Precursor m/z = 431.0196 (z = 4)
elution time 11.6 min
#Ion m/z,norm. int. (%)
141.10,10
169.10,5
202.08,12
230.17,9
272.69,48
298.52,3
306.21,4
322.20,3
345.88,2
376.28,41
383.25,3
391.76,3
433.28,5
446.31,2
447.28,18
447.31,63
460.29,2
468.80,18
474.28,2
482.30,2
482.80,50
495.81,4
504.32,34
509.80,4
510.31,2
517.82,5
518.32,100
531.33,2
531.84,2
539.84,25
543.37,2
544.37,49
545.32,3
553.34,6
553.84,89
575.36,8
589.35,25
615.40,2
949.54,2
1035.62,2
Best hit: RPK(tmt)PGQAAAAPAK(tmt)
Probability correct: 0.99
Other contenders: none found
Calculated monoisotopic mass: 1720.0514 Da
Bond coverage: 9 of 12
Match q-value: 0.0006
Protein match: Small ribosomal subunit protein uS12 (rpsL, A0A0N1KSB0)
Location: 121-133
Neutral mass: 1720.049 Da
Residues whose order the peaks leave open: R1-K3, P4-G5
Peak assignments: {"b8++": 518.32, "b9++": 553.84, "y2": 447.31, "b7++": 482.80, "y3": 544.37, "y3++": 272.69, "y1": 376.28, "b10++": 589.35, "b6++": 447.28, "int. AP-CO": 141.10, "intact tag": 230.17, "int. AP": 169.10, "b8-NH3++": 509.80, "b3++": 306.21, "b7+++": 322.20, "b9-NH3++": 545.32, "b6+++": 298.52, "b5++": 383.25, "b8+++": 345.88, "b7-NH3++": 474.28, "b8": 1035.62, "y4": 615.40}

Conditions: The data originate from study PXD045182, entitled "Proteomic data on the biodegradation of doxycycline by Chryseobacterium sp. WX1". The analysed material came from Chryseobacterium sp. P567. Sample conditions: strain: WX1; material: cells; time: 24 h; medium: doxycycline degradation medium. Peptides were produced with trypsin as the protease. Instrument used: Orbitrap Exploris 480. Fragmentation used: HCD.